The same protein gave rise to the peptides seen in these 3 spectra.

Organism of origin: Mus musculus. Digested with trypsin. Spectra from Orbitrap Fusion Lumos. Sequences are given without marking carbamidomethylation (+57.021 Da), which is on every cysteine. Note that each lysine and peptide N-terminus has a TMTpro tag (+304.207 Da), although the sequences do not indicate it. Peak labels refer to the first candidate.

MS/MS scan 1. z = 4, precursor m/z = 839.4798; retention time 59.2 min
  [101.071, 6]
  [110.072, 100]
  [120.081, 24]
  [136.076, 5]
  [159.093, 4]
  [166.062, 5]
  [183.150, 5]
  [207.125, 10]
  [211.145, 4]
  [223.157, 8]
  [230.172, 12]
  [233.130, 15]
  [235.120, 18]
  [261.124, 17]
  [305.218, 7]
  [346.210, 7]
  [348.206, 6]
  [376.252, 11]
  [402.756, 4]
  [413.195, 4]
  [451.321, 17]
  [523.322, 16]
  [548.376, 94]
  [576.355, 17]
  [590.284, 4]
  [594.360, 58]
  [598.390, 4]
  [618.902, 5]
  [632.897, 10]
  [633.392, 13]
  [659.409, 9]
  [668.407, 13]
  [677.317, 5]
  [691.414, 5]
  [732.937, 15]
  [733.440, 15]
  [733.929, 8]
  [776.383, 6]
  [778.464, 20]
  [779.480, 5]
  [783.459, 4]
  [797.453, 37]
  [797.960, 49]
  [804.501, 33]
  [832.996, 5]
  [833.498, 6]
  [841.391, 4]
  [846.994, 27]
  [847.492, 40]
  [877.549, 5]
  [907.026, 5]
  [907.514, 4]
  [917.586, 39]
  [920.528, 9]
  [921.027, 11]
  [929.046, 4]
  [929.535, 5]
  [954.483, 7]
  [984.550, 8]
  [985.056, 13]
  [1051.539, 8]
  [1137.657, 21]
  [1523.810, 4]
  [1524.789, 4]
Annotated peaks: 451.32 [y1]; 548.38 [y2]; 778.46 [y4]; 877.55 [y5]; 1137.66 [y7]; 376.25 [b1]; 523.32 [b2]; 594.36 [b3]; 691.41 [b4]; 804.50 [b5]; 917.59 [b6]; 576.36 [b8++]; 632.90 [b9++]; 668.41 [b10++]; 732.94 [b11++]; 797.45 [b12++]; 846.99 [b13++]; 920.53 [b14++]; 984.55 [b15++]; 659.41 [y3-H2O]; 183.15 [int. PI-CO]; 207.13 [int. PH-CO]; 211.15 [int. PI]; 233.13 [int. PY-CO]; 235.12 [int. PH]; 261.12 [int. PY]; 348.21 [int. LPH]; 413.20 [int. FQH]; 590.28 [int. PYVTE]; 101.07 [imm. Q]; 110.07 [imm. H]; 120.08 [imm. F]; 136.08 [imm. Y]; 305.22 [intact tag]; 733.44 [b11++ isotope]; 797.96 [b12++ isotope]; 847.49 [b13++ isotope]; 921.03 [b14++ isotope]; 985.06 [b15++ isotope]
Assignment: AFAPILPHLAEEVFQHIPYVTEPK
Match probability: 0.99

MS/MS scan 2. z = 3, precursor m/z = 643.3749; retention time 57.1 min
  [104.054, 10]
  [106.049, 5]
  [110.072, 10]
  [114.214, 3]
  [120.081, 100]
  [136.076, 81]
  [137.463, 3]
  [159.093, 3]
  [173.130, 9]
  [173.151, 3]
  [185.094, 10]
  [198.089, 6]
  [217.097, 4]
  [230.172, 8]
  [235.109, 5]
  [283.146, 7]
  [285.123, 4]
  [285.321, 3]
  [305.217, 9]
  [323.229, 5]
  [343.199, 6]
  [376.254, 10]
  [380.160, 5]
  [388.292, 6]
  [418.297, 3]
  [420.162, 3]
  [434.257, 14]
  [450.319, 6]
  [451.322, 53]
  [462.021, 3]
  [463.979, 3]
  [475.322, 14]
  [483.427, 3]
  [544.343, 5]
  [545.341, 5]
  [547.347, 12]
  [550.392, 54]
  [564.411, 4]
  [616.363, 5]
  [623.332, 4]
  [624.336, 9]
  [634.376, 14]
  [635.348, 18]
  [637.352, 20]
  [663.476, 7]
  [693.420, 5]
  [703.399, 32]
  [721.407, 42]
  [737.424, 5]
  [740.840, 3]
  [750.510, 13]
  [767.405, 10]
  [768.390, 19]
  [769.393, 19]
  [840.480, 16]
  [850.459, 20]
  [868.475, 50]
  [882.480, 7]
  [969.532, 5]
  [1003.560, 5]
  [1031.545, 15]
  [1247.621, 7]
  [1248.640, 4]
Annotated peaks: 451.32 [y1]; 550.39 [y2]; 663.48 [y3]; 750.51 [y4]; 434.26 [b1]; 547.35 [b2]; 634.38 [b3]; 721.41 [b4]; 868.48 [b5]; 1031.55 [b6]; 616.36 [b3-H2O]; 703.40 [b4-H2O]; 850.46 [b5-H2O]; 1247.62 [b8-H2O]; 840.48 [a5]; 217.10 [int. SF-H2O]; 235.11 [int. SF]; 120.08 [imm. F]; 136.08 [imm. Y]; 305.22 [intact tag]
Assignment: ELSSFYFSIVK
Match probability: 0.99

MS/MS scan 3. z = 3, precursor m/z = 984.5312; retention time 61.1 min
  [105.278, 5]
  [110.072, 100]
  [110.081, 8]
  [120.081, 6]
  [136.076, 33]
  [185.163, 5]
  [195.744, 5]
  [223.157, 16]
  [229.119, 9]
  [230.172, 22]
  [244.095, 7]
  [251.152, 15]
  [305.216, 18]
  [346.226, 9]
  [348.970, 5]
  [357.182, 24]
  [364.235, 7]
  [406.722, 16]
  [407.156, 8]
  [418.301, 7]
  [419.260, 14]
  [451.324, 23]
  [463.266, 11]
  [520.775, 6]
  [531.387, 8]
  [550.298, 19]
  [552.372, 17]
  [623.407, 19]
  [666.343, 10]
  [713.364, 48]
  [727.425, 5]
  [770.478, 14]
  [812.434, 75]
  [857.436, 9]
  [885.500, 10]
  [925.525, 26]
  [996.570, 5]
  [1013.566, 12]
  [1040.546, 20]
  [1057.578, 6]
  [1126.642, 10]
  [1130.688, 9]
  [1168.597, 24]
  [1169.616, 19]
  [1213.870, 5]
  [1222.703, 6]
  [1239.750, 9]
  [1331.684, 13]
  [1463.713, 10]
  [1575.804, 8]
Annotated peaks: 451.32 [y1]; 552.37 [y2]; 623.41 [y3]; 770.48 [y4]; 885.50 [y5]; 1013.57 [y6]; 1126.64 [y7]; 1239.75 [y8]; 419.26 [b1]; 550.30 [b2]; 713.36 [b3]; 812.43 [b4]; 925.53 [b5]; 1040.55 [b6]; 1168.60 [b7]; 1331.68 [b8]; 1575.80 [b10]; 1222.70 [y8-NH3]; 223.16 [int. LH-CO]; 229.12 [int. ID]; 244.10 [int. DQ]; 251.15 [int. LH]; 357.18 [int. IDQ]; 364.24 [int. LHL]; 407.16 [int. DQY]; 110.07 [imm. H]; 120.08 [imm. F]; 136.08 [imm. Y]; 305.22 [intact tag]
Assignment: NMYVIDQYMLHLIQDFATK
Match probability: 0.99

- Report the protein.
  Isoleucine--tRNA ligase, mitochondrial (Iars2, Q8BIJ6).

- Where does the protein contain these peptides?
  NMYVIDQYMLHLIQDFATK (751-769), ELSSFYFSIVK (793-803), AFAPILPHLAEEVFQHIPYVTEPK (833-856).

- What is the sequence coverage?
  5% (54 of 1012 residues).